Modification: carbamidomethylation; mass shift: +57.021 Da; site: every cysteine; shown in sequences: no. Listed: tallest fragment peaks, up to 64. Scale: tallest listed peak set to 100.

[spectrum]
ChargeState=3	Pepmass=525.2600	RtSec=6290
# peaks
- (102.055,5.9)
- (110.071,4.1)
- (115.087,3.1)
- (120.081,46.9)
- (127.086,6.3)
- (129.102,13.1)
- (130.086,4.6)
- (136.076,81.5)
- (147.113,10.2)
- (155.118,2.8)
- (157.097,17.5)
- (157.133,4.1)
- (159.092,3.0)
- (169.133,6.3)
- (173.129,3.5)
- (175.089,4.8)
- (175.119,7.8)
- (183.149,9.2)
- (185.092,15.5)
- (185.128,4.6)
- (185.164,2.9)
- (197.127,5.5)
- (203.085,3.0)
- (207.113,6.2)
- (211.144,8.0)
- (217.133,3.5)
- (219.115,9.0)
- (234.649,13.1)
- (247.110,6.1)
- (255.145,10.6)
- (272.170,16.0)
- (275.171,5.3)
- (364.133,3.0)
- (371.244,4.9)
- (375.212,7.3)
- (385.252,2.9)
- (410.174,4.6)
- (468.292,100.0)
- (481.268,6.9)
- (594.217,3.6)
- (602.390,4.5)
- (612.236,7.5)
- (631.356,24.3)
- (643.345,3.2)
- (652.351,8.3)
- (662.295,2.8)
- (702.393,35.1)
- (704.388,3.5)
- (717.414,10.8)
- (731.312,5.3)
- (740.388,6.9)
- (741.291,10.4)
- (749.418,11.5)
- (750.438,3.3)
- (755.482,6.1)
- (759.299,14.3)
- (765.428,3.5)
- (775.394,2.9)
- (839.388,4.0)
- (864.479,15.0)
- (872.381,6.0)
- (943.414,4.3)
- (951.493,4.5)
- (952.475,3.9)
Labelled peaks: imm F 120.08, imm Y 136.08, int. IA-28 157.13, int. PV-28 169.13, y1 175.12, int. IA 185.13, int. PV 197.13, a2 219.12, y4^2 234.65, b2 247.11, y2-17 255.15, y2 272.17, y3 371.24, b3 410.17, y4 468.29, b5-18 594.22, b5 612.24, y5 631.36, y6 702.39, b6-18 741.29, b6 759.30, b7 872.38, b8 943.41
Proposed peptide: M(ox)VYDSFIAYPVPR
Confidence: very high, 99%
Modified residues: oxidation on M1
Formula: C74H108N16O20S
Monoisotopic mass: 1572.7647 Da
Precursor error: -4.1 ppm
Explained intensity: 63%

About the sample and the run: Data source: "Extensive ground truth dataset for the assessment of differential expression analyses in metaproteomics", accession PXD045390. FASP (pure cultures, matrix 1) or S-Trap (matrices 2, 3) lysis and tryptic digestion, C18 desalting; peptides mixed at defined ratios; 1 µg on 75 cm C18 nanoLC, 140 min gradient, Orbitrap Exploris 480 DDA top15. The digestion used trypsin. Spectra from Orbitrap Exploris 480, fragmentation method HCD.